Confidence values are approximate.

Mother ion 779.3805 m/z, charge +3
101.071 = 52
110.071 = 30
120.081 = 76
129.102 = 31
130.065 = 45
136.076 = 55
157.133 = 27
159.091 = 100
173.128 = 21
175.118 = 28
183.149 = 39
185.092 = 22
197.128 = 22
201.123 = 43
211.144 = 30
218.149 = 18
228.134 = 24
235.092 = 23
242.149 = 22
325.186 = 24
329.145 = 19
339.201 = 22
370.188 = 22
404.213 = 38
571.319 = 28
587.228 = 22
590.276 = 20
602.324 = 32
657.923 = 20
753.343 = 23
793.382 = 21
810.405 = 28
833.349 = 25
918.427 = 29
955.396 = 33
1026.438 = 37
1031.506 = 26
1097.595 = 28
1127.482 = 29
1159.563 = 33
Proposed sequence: PLNVSNNALVWTASDYADGEAK via the M+1 peak
Estimated probability: 90%
Modified residues: none
Chemical formula: C102H155N27O36
Monoisotopic mass: 2334.1128 Da
Cleavages seen: 10 of 21
Neutral mass: 2335.120 Da (M+1 peak)
Order not fixed by the main ion series: P1-L2, V4-A8, L9-W11, S14-D15, A17-D18, G19-E20, A21-K22
Fragment matches: 218.149 y(2) +AK, 404.213 y(4) +GE, 590.276 y(6) +AD, 753.343 y(7) +Y, 955.396 y(9) +SD, 1026.438 y(10) +A, 1127.482 y(11) +T, 211.144 b(2) +PL, 325.186 b(3) +N, 810.405 b(8), 129.102 y(1)-18, 201.123 y(2)-17, 793.382 b(8)-17, 183.149 a(2), 228.134 int LN, 136.076 immonium Y, 159.091 immonium W

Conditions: The sample was sourced from Homo sapiens. The study maps site-specific nuclear protein phosphorylation in resting T lymphocytes and in T lymphocytes stimulated with IL-2 for five minutes. SILAC labelling mixes both states in every run, and phosphopeptides were enriched with TiO2. The experiment was done in three biological replicates, each fractionated into several runs. Sample details: material: T lymphocyte nuclei; extract: TiO2 phosphopeptide enrichment; silac mix: resting vs IL-2 stimulated 5 min. Proteolysis was carried out with trypsin. Spectra were acquired by HCD fragmentation.